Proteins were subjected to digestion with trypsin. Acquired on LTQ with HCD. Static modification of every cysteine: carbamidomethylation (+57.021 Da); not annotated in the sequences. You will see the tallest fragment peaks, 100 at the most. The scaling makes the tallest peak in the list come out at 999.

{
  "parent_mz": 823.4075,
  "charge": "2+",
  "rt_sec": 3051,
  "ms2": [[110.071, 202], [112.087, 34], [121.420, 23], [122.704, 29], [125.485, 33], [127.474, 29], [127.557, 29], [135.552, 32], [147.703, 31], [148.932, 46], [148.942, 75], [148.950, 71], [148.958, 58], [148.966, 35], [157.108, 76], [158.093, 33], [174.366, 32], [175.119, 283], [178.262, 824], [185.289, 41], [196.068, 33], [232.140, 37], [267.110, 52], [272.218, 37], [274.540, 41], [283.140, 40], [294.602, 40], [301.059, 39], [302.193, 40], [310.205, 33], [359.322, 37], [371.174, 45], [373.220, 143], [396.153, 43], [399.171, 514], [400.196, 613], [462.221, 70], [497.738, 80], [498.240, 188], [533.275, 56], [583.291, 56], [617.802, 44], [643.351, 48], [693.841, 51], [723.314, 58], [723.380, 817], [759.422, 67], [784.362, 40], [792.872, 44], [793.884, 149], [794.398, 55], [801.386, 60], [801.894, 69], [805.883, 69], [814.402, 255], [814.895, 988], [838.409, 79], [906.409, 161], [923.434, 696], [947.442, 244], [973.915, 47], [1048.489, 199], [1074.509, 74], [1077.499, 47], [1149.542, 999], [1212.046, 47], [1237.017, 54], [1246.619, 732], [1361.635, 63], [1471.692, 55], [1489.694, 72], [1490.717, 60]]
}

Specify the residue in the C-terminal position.
Arginine, symbol R.

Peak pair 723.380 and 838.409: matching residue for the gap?
The distance between the peaks is 115.029, which fits the residue mass of aspartate (D), 115.027.

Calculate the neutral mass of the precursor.
1644.800 Da, from (m/z − 1.00728) × 2.

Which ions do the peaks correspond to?
p-17(2+) = 814.895, y7 = 723.380, y12 = 1246.619, b8 = 923.434, b3 = 400.196, y1 = 175.119, p-18(2+) = 814.402, imm(H) = 110.071, b8-17 = 906.409, b9(2+) = 497.738, y8 = 838.409, y1-18 = 157.108, y14 = 1489.694, b8(2+) = 462.221, y13 = 1361.635, b14 = 1471.692, b12-17(2+) = 617.802, y2 = 232.140, imm(R-17) = 112.087, y1-17 = 158.093

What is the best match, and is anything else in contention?
RQDGTLHDAVASYGR
Posterior probability: 99%

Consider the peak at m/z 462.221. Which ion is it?
That peak, m/z 462.221, is b8(2+): the first 8 residues (RQDGTLHD), charge 2+.

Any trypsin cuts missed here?
Yes, 1; the enzyme did not cut after R1.